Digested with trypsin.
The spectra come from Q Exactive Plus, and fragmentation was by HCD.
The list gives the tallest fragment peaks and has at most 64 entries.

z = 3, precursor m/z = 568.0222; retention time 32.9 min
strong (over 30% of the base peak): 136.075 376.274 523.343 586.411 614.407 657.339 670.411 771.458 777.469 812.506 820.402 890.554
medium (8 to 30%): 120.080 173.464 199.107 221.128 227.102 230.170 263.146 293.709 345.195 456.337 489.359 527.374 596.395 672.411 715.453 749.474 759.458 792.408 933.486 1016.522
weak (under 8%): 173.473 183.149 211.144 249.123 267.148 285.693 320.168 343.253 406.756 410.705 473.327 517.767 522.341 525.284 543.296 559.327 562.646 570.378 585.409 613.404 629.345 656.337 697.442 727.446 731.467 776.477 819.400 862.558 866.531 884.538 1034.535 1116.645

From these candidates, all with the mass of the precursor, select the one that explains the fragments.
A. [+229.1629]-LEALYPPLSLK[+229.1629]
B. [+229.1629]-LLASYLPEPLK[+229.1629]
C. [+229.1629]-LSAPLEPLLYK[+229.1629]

Option B: [+229.1629]-LLASYLPEPLK[+229.1629].

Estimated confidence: 99%
Matched peaks:
* 136.075 = Y immonium
* 183.149 = LP-CO internal
* 199.107 = PE-CO internal
* 211.144 = LP internal
* 227.102 = PE internal
* 230.170 = whole tag
* 293.709 = y3^2
* 343.253 = b1
* 376.274 = y1
* 406.756 = y5^2
* 456.337 = b2
* 489.359 = y2
* 527.374 = b3
* 586.411 = y3
* 596.395 = b4-H2O
* 614.407 = b4
* 697.442 = y4-H2O
* 715.453 = y4
* 749.474 = a5
* 759.458 = b5-H2O
* 777.469 = b5
* 812.506 = y5
* 862.558 = a6
* 890.554 = b6
* 1116.645 = b8
Another precursor seems to contribute: [+229.1629]-DPTNYLTFFK[+229.1629], 3+, precursor 568.65. Ions: y2 523.343, b3 543.296, b4 657.339, y3 670.411, y4 771.458, b5 820.402, y5 884.538, b6 933.486, b7 1034.535